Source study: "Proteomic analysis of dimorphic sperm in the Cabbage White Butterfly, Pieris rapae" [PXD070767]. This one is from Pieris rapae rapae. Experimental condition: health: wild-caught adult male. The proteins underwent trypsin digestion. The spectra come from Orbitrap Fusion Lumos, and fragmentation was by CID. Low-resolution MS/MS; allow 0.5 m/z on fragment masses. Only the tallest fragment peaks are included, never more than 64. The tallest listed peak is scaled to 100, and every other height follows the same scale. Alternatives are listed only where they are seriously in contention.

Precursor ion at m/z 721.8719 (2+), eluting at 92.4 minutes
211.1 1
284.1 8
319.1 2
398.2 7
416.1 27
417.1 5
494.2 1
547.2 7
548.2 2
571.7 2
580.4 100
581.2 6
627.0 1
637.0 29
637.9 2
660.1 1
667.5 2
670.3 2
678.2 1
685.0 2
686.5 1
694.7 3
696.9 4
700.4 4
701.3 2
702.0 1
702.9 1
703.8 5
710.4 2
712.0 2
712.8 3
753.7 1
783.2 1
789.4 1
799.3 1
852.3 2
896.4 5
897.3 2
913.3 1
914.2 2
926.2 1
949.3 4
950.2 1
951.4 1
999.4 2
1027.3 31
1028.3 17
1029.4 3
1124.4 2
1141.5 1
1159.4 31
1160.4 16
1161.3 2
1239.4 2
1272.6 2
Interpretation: GILPLC(cam)ELMPN(deam)GK 98%
Mods: carbamidomethylation on C6 and deamidation on N11 | Formula: C63H107N15O19S2 | Theoretical neutral mass: 1441.7309 Da | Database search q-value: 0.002 | Stretches of unproven order: G1-I2, P4-L5, C6-L8, G12-K13
Ions assigned: 284.1 (b3); 319.1 (y3); 398.2 (y4-H2O); 416.1 (y4); 417.1 (y4 13C); 547.2 (y5); 548.2 (y5 13C); 580.4 (y10++); 637.0 (y11++); 712.8 (parent-H2O++); 896.4 (b8); 897.3 (b8 13C); 949.3 (y8); 950.2 (y8 13C); 1027.3 (b9); 1028.3 (b9 13C); 1159.4 (y10); 1160.4 (y10 13C); 1239.4 (b11); 1272.6 (y11)